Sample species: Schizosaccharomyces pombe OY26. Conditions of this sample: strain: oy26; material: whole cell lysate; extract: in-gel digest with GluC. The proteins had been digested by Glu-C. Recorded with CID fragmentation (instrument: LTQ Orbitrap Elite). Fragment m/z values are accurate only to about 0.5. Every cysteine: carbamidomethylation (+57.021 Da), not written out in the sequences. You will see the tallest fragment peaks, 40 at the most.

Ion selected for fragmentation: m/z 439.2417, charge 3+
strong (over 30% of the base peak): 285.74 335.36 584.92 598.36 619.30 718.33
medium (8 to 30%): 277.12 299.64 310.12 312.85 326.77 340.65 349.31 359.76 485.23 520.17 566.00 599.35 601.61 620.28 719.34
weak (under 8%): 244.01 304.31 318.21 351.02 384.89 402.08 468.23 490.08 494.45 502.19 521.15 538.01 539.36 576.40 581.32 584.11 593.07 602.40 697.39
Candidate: IKDQIVVKDEE [99%]
Calculated monoisotopic mass: 1314.7031 Da | Precursor error: +0.1 ppm | Share of listed intensity explained: 68% | Protein match: Eukaryotic translation initiation factor 3 subunit B (SPAC25G10.08, Q10425) | Species: Schizosaccharomyces pombe | Order not shown by the fragments: K2-Q4, K8-D9
Annotated peaks: y2 277.12, y4 520.17, y5 619.30, y5 2+ 310.12, y6 718.33, y6 2+ 359.76, y10 2+ 601.61, b4 485.23, b5 598.36, b5 2+ 299.64, b6 697.39, b6 2+ 349.31, b10 2+ 584.92, y4-H2O 502.19, b4-NH3 468.23, b5-NH3 581.32, b6-NH3 2+ or b6-H2O 2+ 340.65, y4 M+1 521.15, b5 M+1 599.35, y5 M+1 620.28, y6 M+1 719.34